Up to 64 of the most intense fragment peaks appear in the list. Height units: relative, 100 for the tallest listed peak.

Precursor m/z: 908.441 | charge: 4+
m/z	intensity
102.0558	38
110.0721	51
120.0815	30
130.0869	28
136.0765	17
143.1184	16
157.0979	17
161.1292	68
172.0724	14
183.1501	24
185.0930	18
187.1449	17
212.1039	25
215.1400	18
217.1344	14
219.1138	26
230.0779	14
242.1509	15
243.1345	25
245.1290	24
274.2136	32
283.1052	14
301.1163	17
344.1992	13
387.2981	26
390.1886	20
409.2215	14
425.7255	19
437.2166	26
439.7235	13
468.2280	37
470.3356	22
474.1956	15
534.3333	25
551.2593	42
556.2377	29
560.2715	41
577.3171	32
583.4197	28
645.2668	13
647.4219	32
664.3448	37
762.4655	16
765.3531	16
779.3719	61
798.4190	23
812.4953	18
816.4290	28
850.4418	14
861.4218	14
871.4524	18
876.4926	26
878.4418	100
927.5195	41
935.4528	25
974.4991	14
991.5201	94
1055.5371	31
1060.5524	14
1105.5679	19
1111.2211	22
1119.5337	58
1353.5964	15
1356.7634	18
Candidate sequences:
  IGYNPATVPFVPISGWHGDNM(ox)LEPSPNM(ox)PWFK, probability 60%
Neutral mass: 3629.735 Da
Matched peaks:
imm. E	102.06
imm. H	110.07
imm. F	120.08
y1-NH3	130.09
imm. Y	136.08
a2	143.12
int(VPF)	344.20
y7++	468.23
y9++	560.27
y4	577.32
b8-H2O	798.42
b8	816.43
y7-CH4SO	871.45
y7	935.45
y9-CH4SO	1055.54
b10	1060.55
y9	1119.53

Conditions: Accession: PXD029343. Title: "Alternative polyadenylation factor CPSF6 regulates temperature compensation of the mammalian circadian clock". The sample material stems from Homo sapiens. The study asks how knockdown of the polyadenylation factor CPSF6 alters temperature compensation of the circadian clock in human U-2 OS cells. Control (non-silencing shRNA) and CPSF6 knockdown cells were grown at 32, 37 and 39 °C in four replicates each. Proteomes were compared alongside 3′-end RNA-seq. Experimental condition: strain: U-2 OS; material: cells. Digestion protease: trypsin. Fragmentation by HCD; spectra measured on Q Exactive HF.